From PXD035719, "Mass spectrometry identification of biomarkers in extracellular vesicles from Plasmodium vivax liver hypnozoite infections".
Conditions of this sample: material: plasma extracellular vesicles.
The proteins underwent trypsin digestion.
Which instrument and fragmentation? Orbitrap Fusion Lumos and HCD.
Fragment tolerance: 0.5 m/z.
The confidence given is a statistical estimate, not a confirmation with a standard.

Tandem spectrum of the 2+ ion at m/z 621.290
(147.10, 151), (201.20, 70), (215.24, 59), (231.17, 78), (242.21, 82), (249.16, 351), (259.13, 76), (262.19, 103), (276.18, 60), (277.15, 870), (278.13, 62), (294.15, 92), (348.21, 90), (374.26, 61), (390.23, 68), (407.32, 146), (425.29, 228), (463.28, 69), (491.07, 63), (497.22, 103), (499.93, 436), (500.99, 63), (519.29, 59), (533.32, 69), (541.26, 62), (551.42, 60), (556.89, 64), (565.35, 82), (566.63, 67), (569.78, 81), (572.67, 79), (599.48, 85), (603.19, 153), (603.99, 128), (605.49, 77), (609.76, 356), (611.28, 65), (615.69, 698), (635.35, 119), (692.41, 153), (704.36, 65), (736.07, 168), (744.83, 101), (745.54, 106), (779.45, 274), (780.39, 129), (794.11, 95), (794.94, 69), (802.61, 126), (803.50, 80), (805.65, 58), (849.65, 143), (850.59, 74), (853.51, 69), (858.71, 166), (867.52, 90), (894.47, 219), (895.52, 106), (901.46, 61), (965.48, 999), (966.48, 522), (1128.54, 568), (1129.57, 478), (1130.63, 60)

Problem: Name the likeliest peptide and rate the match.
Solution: IM[+31.9898]ADSGPIYDK (90%)

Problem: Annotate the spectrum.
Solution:
- 965.48: y9
- 277.15: b2
- 1128.54: y10
- 966.48: y9 13C
- 1129.57: y10 13C
- 249.16: a2
- 779.45: y7
- 425.29: y3
- 894.47: y8
- 692.41: y6
- 147.10: y1
- 407.32: y3-H2O
- 780.39: y7 13C
- 635.35: y5
- 895.52: y8 13C
- 262.19: y2
- 348.21: b3
- 259.13: b2-H2O
- 463.28: b4
- 390.23: y7++
- 704.36: b7

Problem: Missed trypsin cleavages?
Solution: The peptide contains none.

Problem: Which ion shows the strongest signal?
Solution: m/z 965.48 is identified as y9, representing the last 9 residues (ADSGPIYDK), charge 1+.

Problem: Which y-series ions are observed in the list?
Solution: y1, y2, y3, y5, y6, y7, y8, y9 and y10.